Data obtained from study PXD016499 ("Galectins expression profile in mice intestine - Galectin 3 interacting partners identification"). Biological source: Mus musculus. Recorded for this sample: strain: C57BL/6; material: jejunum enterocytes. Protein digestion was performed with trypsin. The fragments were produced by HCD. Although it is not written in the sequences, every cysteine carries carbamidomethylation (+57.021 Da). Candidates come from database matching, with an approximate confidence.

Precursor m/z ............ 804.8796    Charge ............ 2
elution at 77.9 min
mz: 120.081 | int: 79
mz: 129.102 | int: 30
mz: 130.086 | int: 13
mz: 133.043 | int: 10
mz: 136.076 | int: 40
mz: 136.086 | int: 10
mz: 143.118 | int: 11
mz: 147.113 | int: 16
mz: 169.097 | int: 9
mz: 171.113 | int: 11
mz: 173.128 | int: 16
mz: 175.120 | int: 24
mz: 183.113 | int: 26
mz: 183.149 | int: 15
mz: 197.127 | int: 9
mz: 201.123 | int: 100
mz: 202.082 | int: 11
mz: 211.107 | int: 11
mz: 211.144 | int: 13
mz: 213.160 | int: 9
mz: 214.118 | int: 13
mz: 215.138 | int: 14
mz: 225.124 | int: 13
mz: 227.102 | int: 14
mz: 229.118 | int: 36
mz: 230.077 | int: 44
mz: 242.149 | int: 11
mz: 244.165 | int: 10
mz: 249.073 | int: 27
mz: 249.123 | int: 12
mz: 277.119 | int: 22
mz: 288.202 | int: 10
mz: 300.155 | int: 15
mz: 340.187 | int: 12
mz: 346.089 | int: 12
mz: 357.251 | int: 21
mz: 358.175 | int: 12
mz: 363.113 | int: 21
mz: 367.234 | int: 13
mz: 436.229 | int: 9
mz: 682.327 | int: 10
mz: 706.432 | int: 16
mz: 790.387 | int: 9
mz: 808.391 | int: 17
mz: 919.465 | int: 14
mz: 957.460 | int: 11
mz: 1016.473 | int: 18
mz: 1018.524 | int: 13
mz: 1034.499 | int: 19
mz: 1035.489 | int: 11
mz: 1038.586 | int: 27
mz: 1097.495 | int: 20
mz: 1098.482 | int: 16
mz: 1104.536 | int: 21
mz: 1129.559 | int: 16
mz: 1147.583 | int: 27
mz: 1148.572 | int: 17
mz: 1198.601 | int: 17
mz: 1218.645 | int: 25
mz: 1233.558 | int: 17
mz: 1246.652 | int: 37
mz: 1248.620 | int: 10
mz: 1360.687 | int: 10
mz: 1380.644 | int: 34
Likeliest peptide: EVFEFRPELVNDD
Match probability: 0.99
Modified residues: none
Formula: C72H105N17O25
Monoisotopic mass: 1607.7468 Da
Mass error: -1.3 ppm
Bond coverage: 9 of 12
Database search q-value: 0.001
From protein: Zinc finger CCCH domain-containing protein 15 (Zc3h15, Q3TIV5)
Location: 293-305
Species: Mus musculus
Order taken from the database: E1-V2, P7-E8
What each peak is:
- a2, 201.12
- imm. F, 120.08
- internal ND, 230.08
- b10, 1246.65
- b2, 229.12
- y11, 1380.64
- b9, 1147.58
- y2, 249.07
- a10, 1218.65
- internal FE, 277.12
- y9, 1104.54
- y3, 363.11
- b8, 1034.50
- b8-H2O, 1016.47
- y10, 1233.56
- b6, 808.39
- b9-H2O, 1129.56
- internal PE, 227.10
- internal VN, 214.12
- y3-NH3, 346.09
- internal PEL, 340.19
- internal FE-CO, 249.12
- b3-H2O, 358.18
- y8, 957.46
- internal ND-CO, 202.08
- b2-H2O, 211.11
- b11, 1360.69
- b6-H2O, 790.39
- internal LV, 213.16